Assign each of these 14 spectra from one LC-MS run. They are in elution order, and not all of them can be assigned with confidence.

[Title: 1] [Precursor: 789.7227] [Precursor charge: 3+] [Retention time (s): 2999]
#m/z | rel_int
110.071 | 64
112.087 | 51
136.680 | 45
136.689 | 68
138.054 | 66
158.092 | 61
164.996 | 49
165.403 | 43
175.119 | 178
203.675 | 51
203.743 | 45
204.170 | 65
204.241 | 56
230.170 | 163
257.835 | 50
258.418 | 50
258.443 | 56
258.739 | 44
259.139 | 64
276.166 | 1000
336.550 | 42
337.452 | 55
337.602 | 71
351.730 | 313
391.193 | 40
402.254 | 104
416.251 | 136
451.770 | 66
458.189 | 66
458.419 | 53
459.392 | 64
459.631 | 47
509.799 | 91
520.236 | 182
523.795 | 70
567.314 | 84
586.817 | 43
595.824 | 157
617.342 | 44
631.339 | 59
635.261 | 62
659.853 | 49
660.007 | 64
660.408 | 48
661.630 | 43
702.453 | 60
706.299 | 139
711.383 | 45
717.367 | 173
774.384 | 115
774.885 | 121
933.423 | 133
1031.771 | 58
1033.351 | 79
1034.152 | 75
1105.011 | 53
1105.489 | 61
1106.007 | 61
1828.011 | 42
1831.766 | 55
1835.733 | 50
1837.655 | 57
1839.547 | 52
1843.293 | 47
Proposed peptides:
1. [TMT6plex]-K[TMT6plex]DEAGSSGAGDNLADEDTR at M+1 99%
Labelled peaks:
immonium R-17 112.09
y1-17 158.09
y1 175.12
tag ion 230.17
y2-17 259.14
y2 276.17
b2^2 351.73
y3 391.19
b3^2 416.25
b4^2 451.77
y4 520.24
b6^2 523.80
b7^2 567.31
b8-18^2 586.82
b8^2 595.82
b9^2 631.34
y5 635.26
b10^2 659.85
b2 702.45
y6 706.30
b11^2 717.37
b12^2 774.38
b12^2 M+1 774.89
y8 933.42

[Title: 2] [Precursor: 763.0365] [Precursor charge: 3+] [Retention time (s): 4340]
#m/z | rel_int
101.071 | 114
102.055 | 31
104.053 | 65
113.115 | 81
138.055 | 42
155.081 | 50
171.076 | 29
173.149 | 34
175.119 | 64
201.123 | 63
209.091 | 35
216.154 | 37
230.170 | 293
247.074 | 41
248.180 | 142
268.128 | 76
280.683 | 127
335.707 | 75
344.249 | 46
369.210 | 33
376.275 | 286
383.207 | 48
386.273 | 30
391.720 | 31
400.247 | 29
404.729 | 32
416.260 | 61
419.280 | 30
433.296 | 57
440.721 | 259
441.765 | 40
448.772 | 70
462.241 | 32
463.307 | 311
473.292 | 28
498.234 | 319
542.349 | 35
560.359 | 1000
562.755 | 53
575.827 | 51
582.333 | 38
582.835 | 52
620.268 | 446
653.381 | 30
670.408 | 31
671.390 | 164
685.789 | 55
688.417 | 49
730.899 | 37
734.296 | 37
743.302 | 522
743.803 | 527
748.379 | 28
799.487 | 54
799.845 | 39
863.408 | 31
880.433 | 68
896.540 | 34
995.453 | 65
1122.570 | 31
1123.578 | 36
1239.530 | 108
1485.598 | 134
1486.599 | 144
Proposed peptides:
1. [TMT6plex]-RSYEDDEDMDLQPSK[TMT6plex] at M+1 99%
Labelled peaks:
immonium Q 101.07
immonium E 102.06
immonium M 104.05
tag ion 230.17
int(DM) 247.07
y3^2 280.68
y4-18^2 335.71
y1 376.28
b4^2 383.21
b1 386.27
b5^2 440.72
y2 463.31
b6^2 498.23
y3-18 542.35
y3 560.36
b7^2 562.76
b8^2 620.27
y4-18 670.41
y4-17 671.39
b9^2 685.79
y4 688.42
b10-18^2 734.30
b10^2 743.30
b10^2 M+1 743.80
b4-17 748.38
b11^2 799.85
b5-17 863.41
b5 880.43
b6 995.45
b8 1239.53
b10 1485.60
b10 M+1 1486.60

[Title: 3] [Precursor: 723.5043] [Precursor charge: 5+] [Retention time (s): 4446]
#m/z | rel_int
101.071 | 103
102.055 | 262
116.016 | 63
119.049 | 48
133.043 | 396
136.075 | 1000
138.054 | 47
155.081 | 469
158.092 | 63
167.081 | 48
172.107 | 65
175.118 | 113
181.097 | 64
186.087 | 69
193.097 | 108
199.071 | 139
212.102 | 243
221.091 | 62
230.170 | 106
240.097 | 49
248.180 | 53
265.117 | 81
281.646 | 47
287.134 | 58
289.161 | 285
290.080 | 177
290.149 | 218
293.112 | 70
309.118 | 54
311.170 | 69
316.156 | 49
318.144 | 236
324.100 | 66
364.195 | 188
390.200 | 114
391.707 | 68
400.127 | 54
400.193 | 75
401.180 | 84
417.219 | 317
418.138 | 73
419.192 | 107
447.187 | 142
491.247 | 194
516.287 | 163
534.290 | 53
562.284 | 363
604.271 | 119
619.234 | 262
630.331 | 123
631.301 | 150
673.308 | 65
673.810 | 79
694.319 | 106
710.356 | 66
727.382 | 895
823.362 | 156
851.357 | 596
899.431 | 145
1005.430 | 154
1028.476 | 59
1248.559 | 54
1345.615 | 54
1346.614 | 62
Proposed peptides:
1. [TMT6plex]-C[Carbamidomethyl]TAC[Carbamidomethyl]EPGYTGQYC[Carbamidomethyl]EQC[Carbamidomethyl]APGYEGDPNVQGGR at M+3 95%
Labelled peaks:
immonium Q 101.07
immonium E 102.06
immonium C(cam) 133.04
immonium Y 136.08
int(PG) 155.08
y1-17 158.09
y1 175.12
int(GQ) 186.09
int(GY-28) 193.10
int(PN) 212.10
int(GY) 221.09
tag ion 230.17
int(YT) 265.12
int(TGQ) 287.13
y3 289.16
int(C[Carbamidomethyl]E) 290.08
int(YE) 293.11
int(PNV) 311.17
int(PGY) 318.14
int(YC[Carbamidomethyl]) 324.10
y7^2 364.20
b1 390.20
int(C[Carbamidomethyl]EQ-18) 400.13
y4-17 400.19
y4 417.22
int(C[Carbamidomethyl]EQ) 418.14
int(PGYT) 419.19
int(EPGY) 447.19
b2 491.25
y5 516.29
a3 534.29
b3 562.28
int(PGYTGQ) 604.27
int(PGYEGD) 619.23
y6 630.33
y13^2 673.31
y13^2 M+1 673.81
y7-17 710.36
y7 727.38
a5 823.36
b5 851.36
y9 899.43
b7 1005.43
y10 1028.48
y12 1248.56
y13 1345.62
y13 M+1 1346.61

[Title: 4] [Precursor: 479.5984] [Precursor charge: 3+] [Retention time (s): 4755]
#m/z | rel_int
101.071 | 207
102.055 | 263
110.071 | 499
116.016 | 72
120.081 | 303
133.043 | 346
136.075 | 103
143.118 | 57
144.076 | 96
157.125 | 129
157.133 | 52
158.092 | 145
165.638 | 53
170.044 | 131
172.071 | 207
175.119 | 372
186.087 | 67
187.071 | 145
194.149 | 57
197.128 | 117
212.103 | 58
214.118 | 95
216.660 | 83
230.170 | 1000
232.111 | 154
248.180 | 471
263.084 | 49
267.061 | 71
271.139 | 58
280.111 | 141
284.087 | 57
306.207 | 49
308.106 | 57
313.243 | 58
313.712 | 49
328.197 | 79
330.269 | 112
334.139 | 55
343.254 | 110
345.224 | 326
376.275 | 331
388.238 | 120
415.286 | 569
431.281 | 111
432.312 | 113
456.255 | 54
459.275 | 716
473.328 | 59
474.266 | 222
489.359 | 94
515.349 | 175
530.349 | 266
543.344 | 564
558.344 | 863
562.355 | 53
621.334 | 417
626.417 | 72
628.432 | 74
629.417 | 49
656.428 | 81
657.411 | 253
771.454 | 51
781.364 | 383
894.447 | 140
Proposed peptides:
1. K[TMT6plex]GQLC[Carbamidomethyl]FEGLR 95%
Labelled peaks:
immonium Q 101.07
immonium E 102.06
immonium F 120.08
immonium C(cam) 133.04
y1-17 158.09
y1 175.12
tag ion 230.17
y3-17 328.20
a1 330.27
int(FEG) 334.14
y3 345.22
b2 415.29
y4-18 456.26
y4 474.27
a3 515.35
b3 543.34
y5 621.33
a4 628.43
b4 656.43
y6 781.36
y7 894.45

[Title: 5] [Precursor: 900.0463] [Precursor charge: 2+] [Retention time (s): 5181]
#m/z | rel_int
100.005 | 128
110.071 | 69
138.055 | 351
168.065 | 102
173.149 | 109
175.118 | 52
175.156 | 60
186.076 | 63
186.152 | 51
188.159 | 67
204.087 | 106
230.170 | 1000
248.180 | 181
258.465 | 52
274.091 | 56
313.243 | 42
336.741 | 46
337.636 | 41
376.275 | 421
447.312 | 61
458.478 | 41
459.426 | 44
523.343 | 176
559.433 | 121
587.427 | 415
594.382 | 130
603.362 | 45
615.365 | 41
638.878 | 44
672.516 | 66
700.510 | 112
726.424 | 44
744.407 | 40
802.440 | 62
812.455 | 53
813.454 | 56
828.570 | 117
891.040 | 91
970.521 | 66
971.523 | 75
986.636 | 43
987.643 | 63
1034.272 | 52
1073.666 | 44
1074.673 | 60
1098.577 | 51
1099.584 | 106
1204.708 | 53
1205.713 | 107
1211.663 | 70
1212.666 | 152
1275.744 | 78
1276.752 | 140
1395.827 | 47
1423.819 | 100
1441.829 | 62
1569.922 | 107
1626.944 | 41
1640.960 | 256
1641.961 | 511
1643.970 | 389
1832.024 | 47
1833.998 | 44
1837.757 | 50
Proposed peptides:
1. [TMT6plex]-K[TMT6plex]IQASSMAFK[TMT6plex] at M+1 99%
Labelled peaks:
tag ion 230.17
y1 376.28
y2 523.34
a1 559.43
b1 587.43
y3 594.38
a2 672.52
b2 700.51
y5 812.46
y5 M+1 813.45
b3 828.57
y7 970.52
y7 M+1 971.52
b5 986.64
b5 M+1 987.64
b6 1073.67
b6 M+1 1074.67
y8 1098.58
y8 M+1 1099.58
b7 1204.71
b7 M+1 1205.71
y9 1211.66
y9 M+1 1212.67
b8 1275.74
b8 M+1 1276.75

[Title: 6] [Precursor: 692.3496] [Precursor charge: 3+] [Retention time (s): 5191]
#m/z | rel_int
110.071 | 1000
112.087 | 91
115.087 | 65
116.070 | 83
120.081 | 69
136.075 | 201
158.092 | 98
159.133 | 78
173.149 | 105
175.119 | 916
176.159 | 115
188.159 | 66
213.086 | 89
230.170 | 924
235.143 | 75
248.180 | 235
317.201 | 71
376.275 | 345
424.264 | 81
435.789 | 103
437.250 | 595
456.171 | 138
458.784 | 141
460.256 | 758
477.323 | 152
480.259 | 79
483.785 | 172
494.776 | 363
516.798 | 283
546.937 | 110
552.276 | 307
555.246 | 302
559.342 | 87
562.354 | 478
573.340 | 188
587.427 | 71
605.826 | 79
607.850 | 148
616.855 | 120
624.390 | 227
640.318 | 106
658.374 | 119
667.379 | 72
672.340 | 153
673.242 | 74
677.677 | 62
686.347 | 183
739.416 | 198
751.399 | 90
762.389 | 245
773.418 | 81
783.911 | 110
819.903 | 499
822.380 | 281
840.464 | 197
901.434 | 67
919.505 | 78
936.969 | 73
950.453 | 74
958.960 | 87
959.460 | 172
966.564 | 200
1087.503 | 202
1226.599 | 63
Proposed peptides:
1. [TMT6plex]-K[TMT6plex]TYDSYLGDDYVR with a sodium ion in place of a proton (+21.982 Da); the site is not settled 90%
Labelled peaks:
immonium R-17 112.09
immonium Y 136.08
y1-17 158.09
y1 175.12
tag ion 230.17
y3 437.25
b4^2 494.78
y4 552.28
b1 587.43
precursor-18^3 686.35
b9^2 762.39
b10^2 819.90
b11^2 901.43
y9 1087.50

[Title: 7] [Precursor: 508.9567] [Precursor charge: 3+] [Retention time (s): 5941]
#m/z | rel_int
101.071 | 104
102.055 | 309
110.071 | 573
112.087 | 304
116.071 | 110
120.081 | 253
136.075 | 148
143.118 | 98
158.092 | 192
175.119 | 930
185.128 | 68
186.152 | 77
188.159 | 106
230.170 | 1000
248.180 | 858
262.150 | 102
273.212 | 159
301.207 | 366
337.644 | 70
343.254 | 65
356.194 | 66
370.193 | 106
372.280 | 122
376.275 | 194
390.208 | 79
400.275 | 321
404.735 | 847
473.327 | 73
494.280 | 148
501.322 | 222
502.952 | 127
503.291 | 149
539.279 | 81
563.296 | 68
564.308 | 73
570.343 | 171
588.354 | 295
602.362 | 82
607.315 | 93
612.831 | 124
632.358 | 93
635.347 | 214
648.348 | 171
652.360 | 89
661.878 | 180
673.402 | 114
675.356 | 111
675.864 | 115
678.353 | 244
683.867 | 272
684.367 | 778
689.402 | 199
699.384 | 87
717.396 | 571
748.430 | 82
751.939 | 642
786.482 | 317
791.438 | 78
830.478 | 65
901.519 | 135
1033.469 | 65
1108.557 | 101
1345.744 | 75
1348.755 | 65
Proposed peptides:
1. [TMT6plex]-AVTSEIAVLQSR with a sodium ion in place of a proton (+21.982 Da) (unlocalised) 90%
Labelled peaks:
immonium Q 101.07
immonium R-17 112.09
y1-17 158.09
y1 175.12
tag ion 230.17
y2 262.15
a1 273.21
b1 301.21
a2 372.28
y3 390.21
b2 400.28
a3 473.33
b3 501.32
precursor-18^3 502.95
y4 503.29
y10^2 563.30
b4-18 570.34
b4 588.35
y5 602.36
y11^2 612.83
y6 673.40
y7 786.48
y10-17 1108.56

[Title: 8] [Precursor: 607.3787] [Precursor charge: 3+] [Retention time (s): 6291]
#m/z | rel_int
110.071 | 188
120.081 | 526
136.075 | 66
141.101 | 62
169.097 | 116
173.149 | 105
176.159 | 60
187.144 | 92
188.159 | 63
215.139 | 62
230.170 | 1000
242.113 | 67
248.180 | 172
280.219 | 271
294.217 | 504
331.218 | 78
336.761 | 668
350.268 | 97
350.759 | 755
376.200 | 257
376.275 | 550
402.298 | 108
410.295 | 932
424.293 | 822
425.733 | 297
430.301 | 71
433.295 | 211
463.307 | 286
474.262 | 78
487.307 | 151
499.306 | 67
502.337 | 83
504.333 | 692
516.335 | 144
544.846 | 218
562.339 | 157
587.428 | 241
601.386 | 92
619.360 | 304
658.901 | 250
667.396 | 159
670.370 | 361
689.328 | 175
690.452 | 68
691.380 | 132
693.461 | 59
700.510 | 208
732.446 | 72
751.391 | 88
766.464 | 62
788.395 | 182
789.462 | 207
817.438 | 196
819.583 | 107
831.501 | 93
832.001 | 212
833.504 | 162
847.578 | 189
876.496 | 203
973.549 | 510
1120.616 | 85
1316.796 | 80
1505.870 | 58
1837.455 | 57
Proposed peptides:
1. [TMT6plex]-K[TMT6plex]LFPSGLDQK[TMT6plex] 99%
Labelled peaks:
immonium F 120.08
tag ion 230.17
int(PSG) 242.11
b1^2 294.22
b2^2 350.76
y1 376.28
b3^2 424.29
y2-17 487.31
y2 504.33
b5^2 516.34
b6^2 544.85
b1 587.43
b7^2 601.39
y3 619.36
b8^2 658.90
b2 700.51
y4 732.45
y5 789.46
a3 819.58
b3 847.58
y6 876.50
y7 973.55
y8 1120.62
b8 1316.80

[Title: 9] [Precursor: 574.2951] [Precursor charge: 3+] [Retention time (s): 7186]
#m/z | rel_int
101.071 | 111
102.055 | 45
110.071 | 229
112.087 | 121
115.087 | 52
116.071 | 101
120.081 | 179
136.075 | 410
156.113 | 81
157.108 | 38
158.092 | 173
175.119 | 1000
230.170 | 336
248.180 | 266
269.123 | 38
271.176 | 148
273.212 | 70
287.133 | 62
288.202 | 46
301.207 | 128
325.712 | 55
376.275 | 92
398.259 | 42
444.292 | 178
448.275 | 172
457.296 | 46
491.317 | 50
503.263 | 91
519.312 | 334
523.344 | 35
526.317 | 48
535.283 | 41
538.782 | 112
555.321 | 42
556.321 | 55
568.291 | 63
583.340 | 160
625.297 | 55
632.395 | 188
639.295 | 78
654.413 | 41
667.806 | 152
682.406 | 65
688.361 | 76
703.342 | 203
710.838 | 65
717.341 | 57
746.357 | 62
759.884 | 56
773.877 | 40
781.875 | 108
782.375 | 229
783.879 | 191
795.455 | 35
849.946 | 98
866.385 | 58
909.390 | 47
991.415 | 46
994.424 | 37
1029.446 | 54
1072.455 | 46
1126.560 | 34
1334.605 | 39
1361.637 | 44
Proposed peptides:
1. [TMT6plex]-AFALYSEDEGVLR + a sodium ion in place of a proton (+21.982 Da) (site open) 90%
Labelled peaks:
immonium E 102.06
immonium R-17 112.09
immonium F 120.08
immonium Y 136.08
y1-18 157.11
y1-17 158.09
y1 175.12
tag ion 230.17
y2-17 271.18
a1 273.21
y2 288.20
b1 301.21
y4 444.29
b2 448.28
a3 491.32
b3 519.31
y5-18 555.32
precursor-18^3 568.29
b4 632.40
y6 688.36
y12^2 710.84
b5 795.46
y8-17 909.39
y9-17 1072.46
b10 1334.61

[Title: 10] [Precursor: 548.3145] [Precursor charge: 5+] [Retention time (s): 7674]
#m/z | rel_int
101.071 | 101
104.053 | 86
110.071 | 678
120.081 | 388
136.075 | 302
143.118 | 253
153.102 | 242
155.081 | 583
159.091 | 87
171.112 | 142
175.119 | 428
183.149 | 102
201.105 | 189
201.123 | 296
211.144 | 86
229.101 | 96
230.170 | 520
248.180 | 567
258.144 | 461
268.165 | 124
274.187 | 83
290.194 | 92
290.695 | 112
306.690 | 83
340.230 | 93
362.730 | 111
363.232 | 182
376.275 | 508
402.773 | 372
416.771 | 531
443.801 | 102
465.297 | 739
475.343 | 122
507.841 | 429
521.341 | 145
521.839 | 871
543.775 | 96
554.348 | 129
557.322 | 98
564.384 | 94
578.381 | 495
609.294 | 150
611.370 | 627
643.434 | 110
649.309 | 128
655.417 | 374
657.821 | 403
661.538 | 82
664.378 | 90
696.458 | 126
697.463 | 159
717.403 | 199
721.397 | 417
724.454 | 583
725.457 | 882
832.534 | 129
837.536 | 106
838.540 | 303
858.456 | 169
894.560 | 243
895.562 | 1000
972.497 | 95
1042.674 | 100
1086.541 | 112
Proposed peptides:
1. [TMT6plex]-HRIPVPILPGLPMNNHGNYIVR at M+1 99%
Labelled peaks:
immonium M 104.05
immonium H 110.07
immonium Y 136.08
y1 175.12
tag ion 230.17
int(LPG) 268.17
y2 274.19
b5^2 416.77
b6^2 465.30
b7^2 521.84
y9^2 543.78
b8^2 578.38
y10^2 609.29
y11-17^2 649.31
b10^2 655.42
y11^2 657.82
y5 664.38
y6 721.40
b5 832.53
y7 858.46
y8 972.50
b7 1042.67
y9 1086.54

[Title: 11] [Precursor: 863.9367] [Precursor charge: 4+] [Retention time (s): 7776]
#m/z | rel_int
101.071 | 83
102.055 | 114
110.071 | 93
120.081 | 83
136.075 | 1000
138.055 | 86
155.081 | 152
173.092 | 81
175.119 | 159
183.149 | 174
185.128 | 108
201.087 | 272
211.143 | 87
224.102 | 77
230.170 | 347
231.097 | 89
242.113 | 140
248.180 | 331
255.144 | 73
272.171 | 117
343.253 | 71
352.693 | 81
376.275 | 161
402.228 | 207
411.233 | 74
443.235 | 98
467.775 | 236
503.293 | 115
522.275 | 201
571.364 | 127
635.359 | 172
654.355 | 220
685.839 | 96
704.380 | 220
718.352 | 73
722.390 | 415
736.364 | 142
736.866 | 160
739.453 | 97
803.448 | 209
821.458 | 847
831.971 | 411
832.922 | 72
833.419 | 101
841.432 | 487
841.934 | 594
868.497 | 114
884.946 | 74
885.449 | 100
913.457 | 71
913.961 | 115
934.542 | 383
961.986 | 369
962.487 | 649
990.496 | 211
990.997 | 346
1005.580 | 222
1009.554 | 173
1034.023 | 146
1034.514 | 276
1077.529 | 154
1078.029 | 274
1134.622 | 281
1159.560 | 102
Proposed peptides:
1. [TMT6plex]-YEISVIAEYSSGPGSPLTGNAATEEVRGNPR at M+2 99%
Labelled peaks:
immonium E 102.06
immonium Y 136.08
int(GP) 155.08
int(AT) 173.09
y1 175.12
int(PL-28) 183.15
int(IA) 185.13
int(AE) 201.09
int(PL) 211.14
int(SGP-18) 224.10
tag ion 230.17
int(TE) 231.10
int(SGP) 242.11
y2-17 255.14
y2 272.17
y4 443.24
b2 522.28
b3 635.36
y13^2 685.84
b4-18 704.38
b4 722.39
y14^2 736.36
y14^2 M+1 736.87
b5-18 803.45
b5 821.46
y16-17^2 832.92
y16-17^2 M+1 833.42
y16^2 841.43
y16^2 M+1 841.93
y17^2 884.95
y17^2 M+1 885.45
y18^2 913.46
y18^2 M+1 913.96
b6 934.54
y19^2 961.99
y19^2 M+1 962.49
y20^2 990.50
y20^2 M+1 991.00
b7 1005.58
y22^2 1077.53
y22^2 M+1 1078.03
b8 1134.62

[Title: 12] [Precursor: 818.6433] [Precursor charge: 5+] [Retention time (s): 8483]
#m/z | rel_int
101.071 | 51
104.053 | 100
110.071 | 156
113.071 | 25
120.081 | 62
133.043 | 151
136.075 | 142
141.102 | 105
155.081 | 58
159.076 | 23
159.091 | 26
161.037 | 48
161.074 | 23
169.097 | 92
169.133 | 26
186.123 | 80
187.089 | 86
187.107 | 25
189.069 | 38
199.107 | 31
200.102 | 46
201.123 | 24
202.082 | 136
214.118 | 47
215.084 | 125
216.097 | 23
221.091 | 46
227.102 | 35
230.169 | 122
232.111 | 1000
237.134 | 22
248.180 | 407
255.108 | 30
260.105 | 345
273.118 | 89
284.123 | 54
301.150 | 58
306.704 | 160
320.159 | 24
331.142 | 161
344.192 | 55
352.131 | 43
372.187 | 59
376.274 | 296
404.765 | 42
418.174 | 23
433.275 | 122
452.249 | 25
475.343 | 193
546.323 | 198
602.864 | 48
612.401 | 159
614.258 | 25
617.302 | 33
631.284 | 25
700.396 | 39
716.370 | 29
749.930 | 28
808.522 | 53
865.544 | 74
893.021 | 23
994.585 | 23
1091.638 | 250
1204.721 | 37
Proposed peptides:
1. [TMT6plex]-C[Carbamidomethyl]VASNVYGMAQSVVNLSVHGPPTVSVLPEGPVHVK[TMT6plex] at M+2 85%
2. other 15%
Labelled peaks:
immonium Q 101.07
immonium M 104.05
immonium H 110.07
immonium C(cam) 133.04
immonium Y 136.08
tag ion 230.17
int(ASN-18) 255.11
int(GMA) 260.11
int(ASN) 273.12
int(PEG) 284.12
int(SNV) 301.15
y3^2 306.70
int(VYG) 320.16
int(MAQ) 331.14
int(YGM) 352.13
int(VASN) 372.19
y1 376.27
y5^2 404.77
int(MAQS) 418.17
y6^2 433.28
y2 475.34
y8^2 546.32
y9^2 602.86
y3 612.40
int(PEGPVH) 617.30
y5 808.52
y6 865.54
y15^2 893.02
y7 994.59
y8 1091.64
y9 1204.72

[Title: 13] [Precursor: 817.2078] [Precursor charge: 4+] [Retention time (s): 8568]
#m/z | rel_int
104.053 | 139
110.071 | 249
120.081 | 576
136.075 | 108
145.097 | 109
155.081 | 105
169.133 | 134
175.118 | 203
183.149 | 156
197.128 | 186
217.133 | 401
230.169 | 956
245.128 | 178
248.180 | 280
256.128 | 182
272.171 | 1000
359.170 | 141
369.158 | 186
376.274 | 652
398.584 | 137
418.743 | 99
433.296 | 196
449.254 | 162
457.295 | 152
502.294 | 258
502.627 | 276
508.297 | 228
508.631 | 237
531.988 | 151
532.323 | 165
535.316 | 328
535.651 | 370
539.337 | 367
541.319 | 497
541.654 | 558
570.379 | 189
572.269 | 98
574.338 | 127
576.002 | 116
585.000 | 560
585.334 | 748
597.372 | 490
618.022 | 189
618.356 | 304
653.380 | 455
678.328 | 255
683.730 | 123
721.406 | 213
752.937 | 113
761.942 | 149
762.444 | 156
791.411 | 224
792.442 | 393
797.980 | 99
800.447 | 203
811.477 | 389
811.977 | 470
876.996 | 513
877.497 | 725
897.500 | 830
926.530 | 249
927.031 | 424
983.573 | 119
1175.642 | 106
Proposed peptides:
1. [TMT6plex]-GAVLHEK[TMT6plex]PMTVMVLTATEPFNYK[TMT6plex] at M+2 99%
Labelled peaks:
immonium M 104.05
immonium H 110.07
immonium F 120.08
immonium Y 136.08
int(PF-28) 217.13
tag ion 230.17
int(PF) 245.13
int(PFN) 359.17
y1 376.27
b7^3 398.58
b6^2 418.74
y5^2 449.25
b3 457.30
b10^3 508.30
b10^3 M+1 508.63
y2 539.34
b11^3 541.32
b11^3 M+1 541.65
b4 570.38
b12^3 585.00
b12^3 M+1 585.33
b7^2 597.37
b13^3 618.02
b13^3 M+1 618.36
y3 653.38
b10-18^2 752.94
b10^2 761.94
b10^2 M+1 762.44
y4 800.45
b11^2 811.48
b11^2 M+1 811.98
b12^2 877.00
b12^2 M+1 877.50
y5 897.50
b13^2 926.53
b13^2 M+1 927.03
b18-17^2 1175.64

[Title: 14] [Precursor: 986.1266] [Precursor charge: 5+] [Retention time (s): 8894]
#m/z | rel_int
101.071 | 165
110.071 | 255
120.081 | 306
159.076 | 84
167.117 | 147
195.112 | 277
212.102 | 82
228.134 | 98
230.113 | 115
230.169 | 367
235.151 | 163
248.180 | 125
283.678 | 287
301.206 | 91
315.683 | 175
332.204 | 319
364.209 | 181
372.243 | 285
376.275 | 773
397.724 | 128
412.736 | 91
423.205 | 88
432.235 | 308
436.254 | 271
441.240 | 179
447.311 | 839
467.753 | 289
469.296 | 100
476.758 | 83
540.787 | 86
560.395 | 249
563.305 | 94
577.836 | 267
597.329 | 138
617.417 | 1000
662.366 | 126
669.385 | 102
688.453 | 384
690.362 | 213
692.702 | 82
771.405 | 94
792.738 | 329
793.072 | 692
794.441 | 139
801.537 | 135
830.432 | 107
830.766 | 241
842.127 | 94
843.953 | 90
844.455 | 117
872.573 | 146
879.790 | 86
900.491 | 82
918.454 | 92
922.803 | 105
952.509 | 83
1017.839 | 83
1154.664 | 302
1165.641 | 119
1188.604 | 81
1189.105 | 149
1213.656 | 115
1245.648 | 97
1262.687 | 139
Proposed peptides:
1. [TMT6plex]-AIQAYGM[Oxidation]K[TMT6plex]PHDIFEANDLFENGNMTQVQTTLVALAGLAK[TMT6plex] at M+3 65%
2. [TMT6plex]-AIQAYGM[Oxidation]K[TMT6plex]PHDIFEANDLFEN[Deamidated]GNMTQVQTTLVALAGLAK[TMT6plex] at M+2 15%
3. other 20%
Labelled peaks, taking the likeliest candidate:
immonium Q 101.07
immonium H 110.07
immonium F 120.08
tag ion 230.17
b1 301.21
y1 376.28
y2 447.31
y3 560.40
y4 617.42
b8^2 669.39
y5 688.45
b14^3 692.70
b17^3 792.74
b17^3 M+1 793.07
y6 801.54
b18^3 830.43
b18^3 M+1 830.77
b11^2 843.95
b11^2 M+1 844.46
y7 872.57
b12^2 900.49
b17^2 1188.60
b17^2 M+1 1189.11

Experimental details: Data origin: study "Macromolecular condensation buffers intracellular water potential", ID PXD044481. Material from Mus musculus was analysed. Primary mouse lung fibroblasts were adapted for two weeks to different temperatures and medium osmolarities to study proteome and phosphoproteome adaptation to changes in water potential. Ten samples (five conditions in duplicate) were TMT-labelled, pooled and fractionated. Sample conditions: material: primary lung fibroblasts; tmt channels: control, hypoosmotic, hyperosmotic, low temperature, high temperature (duplicates) mixed in one run. For digestion, trypsin was used. Instrument used: Q Exactive. Fragmentation used: HCD.